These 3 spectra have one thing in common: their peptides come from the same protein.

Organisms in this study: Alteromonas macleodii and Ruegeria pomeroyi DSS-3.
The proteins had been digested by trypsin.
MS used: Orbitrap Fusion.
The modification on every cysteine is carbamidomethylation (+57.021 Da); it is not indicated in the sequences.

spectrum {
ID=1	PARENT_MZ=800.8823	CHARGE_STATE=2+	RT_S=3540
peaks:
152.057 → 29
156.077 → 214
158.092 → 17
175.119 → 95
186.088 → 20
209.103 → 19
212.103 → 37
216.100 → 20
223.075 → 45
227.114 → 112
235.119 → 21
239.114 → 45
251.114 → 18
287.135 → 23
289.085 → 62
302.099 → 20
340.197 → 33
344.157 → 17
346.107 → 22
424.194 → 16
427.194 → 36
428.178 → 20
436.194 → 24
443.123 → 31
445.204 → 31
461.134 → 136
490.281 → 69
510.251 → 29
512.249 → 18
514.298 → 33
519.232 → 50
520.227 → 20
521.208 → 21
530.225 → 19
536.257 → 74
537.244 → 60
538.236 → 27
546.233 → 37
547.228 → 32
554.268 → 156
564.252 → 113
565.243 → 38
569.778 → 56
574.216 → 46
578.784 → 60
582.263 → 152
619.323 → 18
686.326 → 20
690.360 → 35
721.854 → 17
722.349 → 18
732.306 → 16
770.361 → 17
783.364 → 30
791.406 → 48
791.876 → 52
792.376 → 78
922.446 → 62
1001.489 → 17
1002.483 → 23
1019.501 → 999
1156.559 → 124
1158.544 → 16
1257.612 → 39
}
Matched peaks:
* 175.119 = y1 +R
* 490.281 = y4 +MAL
* 619.323 = y5 +E
* 690.360 = y6 +A
* 791.406 = y7 +T
* 922.446 = y8 +M
* 1019.501 = y9 +P
* 510.251 = y9 2+
* 1156.559 = y10 +H
* 578.784 = y10 2+
* 1257.612 = y11 +T
* 686.326 = y12 2+ +N
* 721.854 = y13 2+ +A
* 344.157 = b4
* 445.204 = b5 +T
* 582.263 = b6 +H
* 158.092 = y1-NH3
* 1001.489 = y9-H2O
* 1002.483 = y9-NH3
* 569.778 = y10-H2O 2+
* 212.103 = b3-H2O
* 427.194 = b5-H2O
* 428.178 = b5-NH3
* 564.252 = b6-H2O
* 554.268 = a6
* 791.876 = parent-H2O 2+
* 792.376 = parent-NH3 2+
* 186.088 = AN internal
* 216.100 = NT internal
* 235.119 = HP internal
* 239.114 = TH internal
* 287.135 = TAN internal
* 424.194 = ANTH internal
* 530.225 = PMTAE internal
Best hit: GTANTHPMTAEMALR, very high, 99%

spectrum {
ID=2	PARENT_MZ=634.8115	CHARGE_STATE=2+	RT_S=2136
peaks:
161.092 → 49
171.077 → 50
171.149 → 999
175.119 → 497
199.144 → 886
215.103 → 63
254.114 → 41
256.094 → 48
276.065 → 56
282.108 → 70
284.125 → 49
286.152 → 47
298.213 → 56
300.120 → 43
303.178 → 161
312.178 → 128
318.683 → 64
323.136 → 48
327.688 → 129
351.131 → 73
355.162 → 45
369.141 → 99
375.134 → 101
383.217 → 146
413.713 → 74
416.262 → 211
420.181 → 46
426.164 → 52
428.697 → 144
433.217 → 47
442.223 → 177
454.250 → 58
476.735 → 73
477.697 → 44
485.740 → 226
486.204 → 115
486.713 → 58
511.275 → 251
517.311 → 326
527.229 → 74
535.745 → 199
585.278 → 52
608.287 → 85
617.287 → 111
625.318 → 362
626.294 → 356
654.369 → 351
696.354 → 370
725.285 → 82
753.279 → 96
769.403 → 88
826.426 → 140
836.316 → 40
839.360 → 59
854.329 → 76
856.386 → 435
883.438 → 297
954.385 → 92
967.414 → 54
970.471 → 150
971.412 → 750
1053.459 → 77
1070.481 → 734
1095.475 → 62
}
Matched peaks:
* 175.119 = y1 +R
* 312.178 = y2 +H
* 383.217 = y3 +A
* 454.250 = y4 +A
* 511.275 = y5 +G
* 625.318 = y6 +N
* 696.354 = y7 +A
* 856.386 = y8 +C
* 428.697 = y8 2+
* 971.412 = y9 +D
* 1070.481 = y10 +V
* 535.745 = y10 2+
* 585.278 = y11 2+ +V
* 199.144 = b2 +VV
* 298.213 = b3 +V
* 608.287 = y6-NH3
* 839.360 = y8-NH3
* 420.181 = y8-NH3 2+
* 954.385 = y9-NH3
* 477.697 = y9-NH3 2+
* 1053.459 = y10-NH3
* 527.229 = y10-NH3 2+
* 171.149 = a2
* 626.294 = parent-NH3 2+
* 215.103 = VD internal
* 276.065 = DC internal
* 375.134 = VDC internal
Best hit: VVVDCANGAAHR, very high, 99%

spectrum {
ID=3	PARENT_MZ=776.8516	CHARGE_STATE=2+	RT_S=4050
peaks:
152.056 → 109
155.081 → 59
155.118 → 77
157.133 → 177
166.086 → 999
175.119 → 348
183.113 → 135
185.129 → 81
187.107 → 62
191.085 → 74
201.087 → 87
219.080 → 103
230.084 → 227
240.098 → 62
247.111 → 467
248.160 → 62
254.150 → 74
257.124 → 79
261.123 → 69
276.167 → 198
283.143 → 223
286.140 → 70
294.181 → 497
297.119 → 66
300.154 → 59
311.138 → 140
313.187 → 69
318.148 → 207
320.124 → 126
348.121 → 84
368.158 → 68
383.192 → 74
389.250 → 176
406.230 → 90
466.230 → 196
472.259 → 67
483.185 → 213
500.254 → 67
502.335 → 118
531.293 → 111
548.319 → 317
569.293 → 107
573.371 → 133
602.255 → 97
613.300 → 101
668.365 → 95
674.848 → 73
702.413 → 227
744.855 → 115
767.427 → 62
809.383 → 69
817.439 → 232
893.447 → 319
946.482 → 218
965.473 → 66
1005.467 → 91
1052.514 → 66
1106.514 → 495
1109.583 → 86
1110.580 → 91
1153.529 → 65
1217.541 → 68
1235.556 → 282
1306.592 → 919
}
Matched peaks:
* 175.119 = y1 +R
* 276.167 = y2 +T
* 389.250 = y3 +L
* 502.335 = y4 +L
* 573.371 = y5 +A
* 702.413 = y6 +E
* 817.439 = y7 +D
* 946.482 = y8 +E
* 1106.514 = y9 +C
* 1235.556 = y10 +E
* 1306.592 = y11 +A
* 247.111 = b2 +VM[Oxidation]
* 318.148 = b3 +A
* 1217.541 = y10-H2O
* 183.113 = b2-CH4SO
* 254.150 = b3-CH4SO
* 383.192 = b4-CH4SO
* 744.855 = parent-CH4SO 2+
* 348.121 = M[Oxidation]AE internal
Best hit: VM[Oxidation]AECEDEALLTR, very high, 99%
Probable second peptide in the scan: AIQQGADVVVYSATK, charge 2, m/z 775.41; its peaks: b2 185.129, y2 248.160, b3 313.187, y4 406.230, y5 569.293, y6 668.365, y7 767.427, y11 1109.583

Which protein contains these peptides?
Phosphoglucosamine mutase (glmM, Q5LTP9, Ruegeria pomeroyi).

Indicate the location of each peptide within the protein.
GTANTHPMTAEMALR (12-26), VVVDCANGAAHR (177-188), VMAECEDEALLTR (421-433).

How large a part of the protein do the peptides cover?
Sequence coverage is 9% (40 of 448 residues).